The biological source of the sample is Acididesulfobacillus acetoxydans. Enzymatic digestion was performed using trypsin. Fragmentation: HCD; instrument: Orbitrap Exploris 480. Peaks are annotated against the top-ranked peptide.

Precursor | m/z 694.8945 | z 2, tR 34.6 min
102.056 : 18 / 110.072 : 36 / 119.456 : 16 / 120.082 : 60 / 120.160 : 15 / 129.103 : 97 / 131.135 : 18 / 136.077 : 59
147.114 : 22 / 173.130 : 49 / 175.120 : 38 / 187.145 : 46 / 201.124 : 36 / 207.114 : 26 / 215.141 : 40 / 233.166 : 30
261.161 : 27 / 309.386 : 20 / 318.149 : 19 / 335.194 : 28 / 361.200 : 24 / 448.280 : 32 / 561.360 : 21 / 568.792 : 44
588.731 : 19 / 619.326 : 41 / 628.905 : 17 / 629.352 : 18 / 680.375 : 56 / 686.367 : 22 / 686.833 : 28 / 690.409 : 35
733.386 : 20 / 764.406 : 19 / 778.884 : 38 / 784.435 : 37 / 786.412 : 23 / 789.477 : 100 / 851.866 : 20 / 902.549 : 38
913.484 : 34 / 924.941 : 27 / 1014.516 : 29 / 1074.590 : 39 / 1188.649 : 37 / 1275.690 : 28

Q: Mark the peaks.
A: {"147.114": "y1", "335.194": "y3", "448.280": "y4", "561.360": "y5", "690.409": "y6", "789.477": "y7", "902.549": "y8", "1188.649": "y11", "1275.690": "y12", "201.124": "b2", "129.103": "y1-H2O", "629.352": "y12-H2O++", "173.130": "a2", "686.367": "precursor-NH3++", "102.056": "imm E"}

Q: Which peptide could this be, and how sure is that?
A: LSNGDIVEILTSK
Match confidence: 90%

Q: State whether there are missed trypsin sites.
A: There are none.